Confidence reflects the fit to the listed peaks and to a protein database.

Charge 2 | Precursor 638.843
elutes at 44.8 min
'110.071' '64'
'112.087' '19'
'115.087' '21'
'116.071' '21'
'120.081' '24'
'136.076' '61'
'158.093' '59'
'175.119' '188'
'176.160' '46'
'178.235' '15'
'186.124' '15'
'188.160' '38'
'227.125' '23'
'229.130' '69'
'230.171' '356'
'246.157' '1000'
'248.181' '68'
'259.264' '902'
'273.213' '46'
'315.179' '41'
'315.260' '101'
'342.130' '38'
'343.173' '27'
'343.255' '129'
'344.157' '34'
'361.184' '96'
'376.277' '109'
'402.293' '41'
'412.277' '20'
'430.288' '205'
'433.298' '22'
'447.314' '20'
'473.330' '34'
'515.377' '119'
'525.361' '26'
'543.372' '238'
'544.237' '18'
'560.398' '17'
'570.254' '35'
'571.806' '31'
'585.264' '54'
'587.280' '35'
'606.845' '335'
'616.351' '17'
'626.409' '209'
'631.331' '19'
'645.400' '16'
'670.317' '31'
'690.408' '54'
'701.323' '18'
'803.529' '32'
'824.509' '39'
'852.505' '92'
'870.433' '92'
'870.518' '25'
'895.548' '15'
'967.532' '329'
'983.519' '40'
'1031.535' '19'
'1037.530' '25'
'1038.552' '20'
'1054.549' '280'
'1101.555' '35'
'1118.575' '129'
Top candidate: [TMT6plex]-LSLM[Oxidation]PEN[Deamidated]AR
Posterior probability: 99%
Alternatives: -
Molecular formula: C51[13C]4H94N13[15N]O18S
Explained intensity: 63%
Backbone bonds with an ion: 7 of 8
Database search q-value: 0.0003
Protein: Stage IV sporulation protein A (spoIVA, P35149)
Residues: 461-469
Organism: Bacillus subtilis
Stretches of unproven order: P5-E6
Peak assignments: immonium R-17 = 112.087, y1-17 = 158.093, y1 = 175.119, y2-17 = 229.130, intact tag = 230.171, y2 = 246.157, a1 = 315.260, internal-PEN[Deamidated] = 342.130, y3-18 = 343.173, b1 = 343.255, y3-17 = 344.157, y3 = 361.184, a2 = 402.293, b2-18 = 412.277, b2 = 430.288, a3 = 515.377, b3-18 = 525.361, b3 = 543.372, y5-17 = 570.254, y5 = 587.280, prec-64^2 = 606.845, b4-64 = 626.409, y6-64 = 670.317, b4 = 690.408, b6-64 = 852.505, y8-64 = 870.433, b7-64 = 967.532, b7 = 1031.535

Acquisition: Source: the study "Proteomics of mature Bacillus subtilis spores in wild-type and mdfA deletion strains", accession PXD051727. The origin of the sample is Bacillus subtilis PY79. Experimental condition: strain: PY79; material: mature spores; extract: high pH reversed-phase peptide fraction; fraction: 2. For digestion, trypsin was used. Instrument used: Orbitrap Fusion.